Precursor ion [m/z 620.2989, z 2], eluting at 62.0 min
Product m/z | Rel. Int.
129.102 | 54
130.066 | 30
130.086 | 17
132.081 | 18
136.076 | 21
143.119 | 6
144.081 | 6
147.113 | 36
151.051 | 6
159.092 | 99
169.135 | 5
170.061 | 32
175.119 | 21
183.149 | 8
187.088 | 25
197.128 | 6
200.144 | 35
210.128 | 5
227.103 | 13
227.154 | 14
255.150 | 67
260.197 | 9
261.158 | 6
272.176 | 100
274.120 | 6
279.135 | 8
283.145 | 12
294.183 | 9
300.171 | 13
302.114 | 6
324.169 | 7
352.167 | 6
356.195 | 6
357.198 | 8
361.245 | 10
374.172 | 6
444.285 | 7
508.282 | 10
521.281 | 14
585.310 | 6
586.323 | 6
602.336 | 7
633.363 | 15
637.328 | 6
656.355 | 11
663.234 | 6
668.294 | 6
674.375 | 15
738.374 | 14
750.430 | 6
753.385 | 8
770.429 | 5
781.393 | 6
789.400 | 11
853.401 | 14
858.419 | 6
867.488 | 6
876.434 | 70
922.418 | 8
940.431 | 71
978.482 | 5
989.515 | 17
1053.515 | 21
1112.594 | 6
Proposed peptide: WLSDTEM[Oxidation]TLK
Est. probability: 99%
Modified residues: oxidation on M7; Error: -1.6 ppm; Matched intensity: 54%; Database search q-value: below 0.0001; Residues whose order the peaks leave open: none
Fragment matches: 272.18 -> a2, 159.09 -> imm(W), 940.43 -> y8, 876.43 -> y8-CH4SO, 129.10 -> y1-H2O, 147.11 -> y1, 1053.52 -> y9, 989.52 -> y9-CH4SO, 130.09 -> y1-NH3, 674.38 -> y6-CH4SO, 738.37 -> y6, 853.40 -> y7, 300.17 -> b2, 789.40 -> y7-CH4SO, 361.25 -> y3, 508.28 -> y4, 260.20 -> y2, 922.42 -> y8-H2O, 444.29 -> y4-CH4SO, 637.33 -> y5

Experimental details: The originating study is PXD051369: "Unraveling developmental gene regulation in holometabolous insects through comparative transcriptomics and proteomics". Taxonomy: Bombyx mori. Experimental condition: material: whole animal; time: pupa, day 3 post-pupation; stage: pupa. Digestion was done with trypsin. Peptides were fragmented with HCD and the spectra were recorded on Orbitrap Exploris 480.